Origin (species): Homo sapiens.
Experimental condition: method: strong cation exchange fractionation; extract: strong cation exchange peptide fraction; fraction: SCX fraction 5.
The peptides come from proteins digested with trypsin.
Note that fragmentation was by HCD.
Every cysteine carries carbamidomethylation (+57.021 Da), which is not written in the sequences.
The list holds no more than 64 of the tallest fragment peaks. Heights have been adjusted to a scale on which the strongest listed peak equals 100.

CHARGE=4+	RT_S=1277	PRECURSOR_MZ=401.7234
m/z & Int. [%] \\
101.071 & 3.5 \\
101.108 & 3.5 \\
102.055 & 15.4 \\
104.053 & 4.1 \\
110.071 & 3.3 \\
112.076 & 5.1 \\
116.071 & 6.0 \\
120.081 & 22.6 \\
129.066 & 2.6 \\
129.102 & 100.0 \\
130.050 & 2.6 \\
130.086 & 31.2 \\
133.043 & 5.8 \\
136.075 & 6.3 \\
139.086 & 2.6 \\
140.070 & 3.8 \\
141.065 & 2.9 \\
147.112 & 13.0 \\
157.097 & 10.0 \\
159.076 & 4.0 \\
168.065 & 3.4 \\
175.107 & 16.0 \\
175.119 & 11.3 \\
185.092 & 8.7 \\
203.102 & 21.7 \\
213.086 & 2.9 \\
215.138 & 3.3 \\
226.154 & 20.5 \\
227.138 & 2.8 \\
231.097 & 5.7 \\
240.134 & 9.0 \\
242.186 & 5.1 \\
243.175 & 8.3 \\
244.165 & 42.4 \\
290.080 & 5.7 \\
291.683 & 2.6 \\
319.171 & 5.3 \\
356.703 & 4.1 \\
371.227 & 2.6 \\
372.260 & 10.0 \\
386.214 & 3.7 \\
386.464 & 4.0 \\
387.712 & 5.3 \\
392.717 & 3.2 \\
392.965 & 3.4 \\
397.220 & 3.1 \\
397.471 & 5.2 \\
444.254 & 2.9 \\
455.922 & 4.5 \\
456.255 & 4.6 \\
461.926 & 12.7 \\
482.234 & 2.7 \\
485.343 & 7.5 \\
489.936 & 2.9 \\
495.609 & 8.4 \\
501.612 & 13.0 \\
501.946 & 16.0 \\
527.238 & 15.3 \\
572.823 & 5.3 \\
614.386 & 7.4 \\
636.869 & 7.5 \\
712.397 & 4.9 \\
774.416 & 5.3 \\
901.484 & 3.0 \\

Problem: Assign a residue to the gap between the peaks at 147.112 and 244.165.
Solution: With a residue mass of 97.053, proline (P) matches the gap of 97.053.

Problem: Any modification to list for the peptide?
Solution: The answer is no.

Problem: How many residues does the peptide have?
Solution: 13 residues.

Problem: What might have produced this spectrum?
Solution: TTEKKELCELKPK
Confidence in the match: 0.99

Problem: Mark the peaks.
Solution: 101.108 [K immonium], 102.055 [E immonium], 129.102 [y1-18], 130.086 [y1-17], 133.043 [C(cam) immonium], 147.112 [y1], 175.107 [a2], 185.092 [b2-18], 203.102 [b2], 226.154 [y2-18], 227.138 [y2-17], 243.175 [y4^2], 244.165 [y2], 371.227 [KEL internal], 372.260 [y3], 387.712 [y6^2], 397.220 [p-18^4], 397.471 [p-18^4+i], 444.254 [y7^2], 485.343 [y4], 501.612 [y12^3], 501.946 [y12^3+i], 572.823 [y9^2], 614.386 [y5], 636.869 [y10^2], 774.416 [y6]

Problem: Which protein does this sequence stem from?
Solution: Cysteine and histidine-rich domain-containing protein 1 (CHORDC1, Q9UHD1), residues 79 to 91.

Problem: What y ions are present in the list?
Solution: y1, y2, y3, y4, y5, y6, y7, y9, y10 and y12.

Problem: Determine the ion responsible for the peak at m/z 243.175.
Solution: Peak at m/z 243.175, assigned y4^2: the last 4 residues (LKPK), charge 2+.